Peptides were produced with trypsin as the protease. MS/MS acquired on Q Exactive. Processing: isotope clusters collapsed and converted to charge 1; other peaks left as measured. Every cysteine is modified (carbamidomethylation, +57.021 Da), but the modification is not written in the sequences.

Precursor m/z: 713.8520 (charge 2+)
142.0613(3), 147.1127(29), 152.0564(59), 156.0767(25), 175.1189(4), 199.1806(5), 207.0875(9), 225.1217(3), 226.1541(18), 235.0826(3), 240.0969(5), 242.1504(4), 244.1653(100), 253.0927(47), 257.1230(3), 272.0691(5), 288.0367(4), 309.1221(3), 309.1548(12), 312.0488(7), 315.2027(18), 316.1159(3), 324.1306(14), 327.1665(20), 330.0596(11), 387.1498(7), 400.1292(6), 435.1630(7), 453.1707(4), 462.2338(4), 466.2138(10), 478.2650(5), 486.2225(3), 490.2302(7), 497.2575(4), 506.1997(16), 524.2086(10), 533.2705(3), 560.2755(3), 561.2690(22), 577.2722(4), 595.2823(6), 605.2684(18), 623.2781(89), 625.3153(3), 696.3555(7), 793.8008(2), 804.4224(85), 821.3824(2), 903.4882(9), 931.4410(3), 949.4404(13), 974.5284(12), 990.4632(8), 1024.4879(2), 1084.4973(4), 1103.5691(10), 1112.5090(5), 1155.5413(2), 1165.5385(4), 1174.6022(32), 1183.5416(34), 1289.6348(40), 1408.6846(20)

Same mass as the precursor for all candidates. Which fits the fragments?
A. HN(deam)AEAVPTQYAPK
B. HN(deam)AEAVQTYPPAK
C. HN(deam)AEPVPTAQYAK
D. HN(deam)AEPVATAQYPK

A fits best.

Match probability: 99%
Annotated peaks:
- 147.11: y1
- 226.15: y2-H2O
- 235.08: b2-H2O
- 244.17: y2
- 253.09: b2
- 309.15: int(PTQ-H2O)
- 315.20: y3
- 316.12: int(N(deam)AE)
- 324.13: b3
- 327.17: int(PTQ)
- 387.15: int(N(deam)AEA)
- 435.16: b4-H2O
- 453.17: b4
- 466.21: b9-H2O++
- 478.27: y4
- 490.23: int(PTQY)
- 506.20: b5-H2O
- 524.21: b5
- 561.27: int(PTQYA)
- 595.28: a6
- 605.27: b6-H2O
- 623.28: b6
- 804.42: y7
- 821.38: b8
- 903.49: y8
- 949.44: b9
- 974.53: y9
- 1084.50: a10
- 1103.57: y10
- 1112.51: b10
- 1155.54: a11
- 1165.54: b11-H2O
- 1174.60: y11
- 1183.54: b11
- 1289.63: y12